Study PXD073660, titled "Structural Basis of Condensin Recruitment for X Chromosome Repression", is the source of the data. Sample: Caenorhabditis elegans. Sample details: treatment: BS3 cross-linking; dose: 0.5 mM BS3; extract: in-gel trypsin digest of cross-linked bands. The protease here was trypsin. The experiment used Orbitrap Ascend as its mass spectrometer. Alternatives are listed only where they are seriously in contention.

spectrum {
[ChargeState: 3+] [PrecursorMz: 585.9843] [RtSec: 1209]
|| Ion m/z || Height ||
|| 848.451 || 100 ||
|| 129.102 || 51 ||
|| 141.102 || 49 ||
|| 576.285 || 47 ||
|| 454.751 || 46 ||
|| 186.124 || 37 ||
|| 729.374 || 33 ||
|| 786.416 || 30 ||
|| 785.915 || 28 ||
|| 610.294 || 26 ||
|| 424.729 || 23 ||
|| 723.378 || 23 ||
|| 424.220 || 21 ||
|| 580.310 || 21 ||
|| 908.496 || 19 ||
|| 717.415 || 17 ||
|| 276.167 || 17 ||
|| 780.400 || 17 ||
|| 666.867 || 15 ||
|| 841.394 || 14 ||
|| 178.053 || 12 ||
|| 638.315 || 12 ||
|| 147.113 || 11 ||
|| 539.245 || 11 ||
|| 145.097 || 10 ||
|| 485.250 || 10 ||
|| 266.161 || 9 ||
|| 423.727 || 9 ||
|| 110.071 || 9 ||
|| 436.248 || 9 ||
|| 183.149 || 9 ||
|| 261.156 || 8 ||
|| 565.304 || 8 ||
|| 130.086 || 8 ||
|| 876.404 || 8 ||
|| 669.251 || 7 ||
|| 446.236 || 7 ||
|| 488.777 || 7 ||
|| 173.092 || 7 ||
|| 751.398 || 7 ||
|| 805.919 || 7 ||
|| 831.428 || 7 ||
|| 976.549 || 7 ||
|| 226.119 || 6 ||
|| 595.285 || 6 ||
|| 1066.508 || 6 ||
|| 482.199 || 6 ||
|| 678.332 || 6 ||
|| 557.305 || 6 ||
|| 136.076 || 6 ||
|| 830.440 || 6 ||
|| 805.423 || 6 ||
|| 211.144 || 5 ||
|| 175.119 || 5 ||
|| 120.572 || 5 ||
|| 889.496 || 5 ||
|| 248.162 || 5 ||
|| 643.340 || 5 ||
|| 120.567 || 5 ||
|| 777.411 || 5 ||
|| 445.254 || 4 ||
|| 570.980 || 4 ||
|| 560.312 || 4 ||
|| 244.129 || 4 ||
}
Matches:
1) K[Carbamidomethyl]LSQEHKPLVDYNK	70%
2) [Carbamidomethyl]-KLSQEHKPLVDYNK	20%
The fragments leave the site open.
Observed mass: 1754.931 Da
Interpreted peaks under the best match:
- 147.113: y1 +K
- 261.156: y2 +N
- 424.220: y3 +Y
- 539.245: y4 +D
- 638.315: y5 +V
- 751.398: y6 +L
- 848.451: y7 +P
- 424.729: y7^2
- 976.549: y8 +K
- 488.777: y8^2
- 557.305: y9^2 +H
- 729.374: y12^2 +SQE
- 785.915: y13^2 +L
- 643.340: b5
- 780.400: b6 +H
- 908.496: b7 +K
- 454.751: b7^2
- 666.867: b11^2
- 805.423: b13^2 +YN
- 129.102: y1-H2O
- 130.086: y1-NH3
- 244.129: y2-NH3
- 830.440: y7-H2O
- 831.428: y7-NH3
- 141.102: b2-H2O^2
- 446.236: b7-NH3^2
- 580.310: precursor-NH3^3
- 183.149: internal PL-CO
- 211.144: internal PL
- 266.161: internal HK
- 482.199: internal SQEH
- 110.071: immonium H
- 136.076: immonium Y
- 786.416: y13^2 isotope
- 805.919: b13^2 isotope